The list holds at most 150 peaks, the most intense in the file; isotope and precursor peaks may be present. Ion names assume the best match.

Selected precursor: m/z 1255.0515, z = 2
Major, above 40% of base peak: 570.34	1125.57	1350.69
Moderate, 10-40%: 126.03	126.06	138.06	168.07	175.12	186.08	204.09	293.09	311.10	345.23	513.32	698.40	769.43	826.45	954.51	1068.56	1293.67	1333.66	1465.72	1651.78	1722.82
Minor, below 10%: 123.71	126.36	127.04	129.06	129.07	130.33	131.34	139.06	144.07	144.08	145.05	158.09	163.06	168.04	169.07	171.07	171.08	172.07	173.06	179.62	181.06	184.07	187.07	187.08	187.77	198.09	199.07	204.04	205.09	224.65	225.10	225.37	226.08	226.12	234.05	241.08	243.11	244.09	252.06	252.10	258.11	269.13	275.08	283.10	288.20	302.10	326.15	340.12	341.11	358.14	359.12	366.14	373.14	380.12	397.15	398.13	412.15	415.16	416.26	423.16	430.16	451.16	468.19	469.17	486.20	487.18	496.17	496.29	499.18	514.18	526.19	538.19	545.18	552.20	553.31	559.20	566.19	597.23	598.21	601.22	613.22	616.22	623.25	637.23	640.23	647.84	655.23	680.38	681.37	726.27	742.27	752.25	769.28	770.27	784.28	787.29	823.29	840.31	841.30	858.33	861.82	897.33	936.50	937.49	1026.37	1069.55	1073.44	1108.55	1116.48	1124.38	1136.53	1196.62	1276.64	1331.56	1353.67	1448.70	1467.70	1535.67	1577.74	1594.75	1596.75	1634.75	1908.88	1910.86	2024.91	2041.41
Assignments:
- int GA, 129.07
- a2, 144.08
- y1-NH3, 158.09
- b2, 172.07
- int N[+0.9840]G, 173.06
- y1, 175.12
- int AN[+0.9840], 187.07
- b3-H2O, 225.10
- b3-NH3, 226.08
- int GPA, 226.12
- b3, 243.11
- int GAN[+0.9840], 244.09
- int GEA, 258.11
- y2, 288.20
- int DGE, 302.10
- b4-H2O, 340.12
- b4-NH3, 341.11
- y3, 345.23
- b4, 358.14
- int N[+0.9840]GAD, 359.12
- int ADGE, 373.14
- b5-H2O, 397.15
- b5-NH3, 398.13
- b5, 415.16
- y4, 416.26
- b6-H2O, 468.19
- b6-NH3, 469.17
- b6, 486.20
- y5-NH3, 496.29
- y5, 513.32
- y6-NH3, 553.31
- y6, 570.34
- b7, 601.22
- b8-H2O, 640.23
- y7-NH3, 681.37
- y7, 698.40
- b9-H2O, 769.28
- y8, 769.43
- b9-NH3, 770.27
- b9, 787.29
- y9, 826.45
- b10-H2O, 840.31
- b10-NH3, 841.30
- b10, 858.33
- b11-H2O, 897.33
- y10-NH3, 937.49
- y10, 954.51
- b12-H2O, 1026.37
- y11, 1068.56
- y12-NH3, 1108.55
- y12, 1125.57
- y13, 1196.62
- y14-NH3, 1276.64
- y14, 1293.67
- y15-NH3, 1333.66
- y15, 1350.69
- y16-NH3, 1448.70
- y16, 1465.72
- y17-NH3, 1577.74
- y17, 1594.75
- y18-NH3, 1634.75
- y18, 1651.78
- y19, 1722.82
- y21, 1908.88
Top hit: NGAN[+0.9840]GADGEAGEDGPAGNQGAQGPAGLR
Conf.: about even
Runners-up: N[+0.9840]GANGADGEAGEDGPAGNQGAQGPAGLR (about even)

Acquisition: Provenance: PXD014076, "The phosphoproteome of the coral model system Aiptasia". The analysed material came from Exaiptasia diaphana. The digesting enzyme was trypsin. Processing: isotope clusters collapsed and converted to charge 1; other peaks left as measured.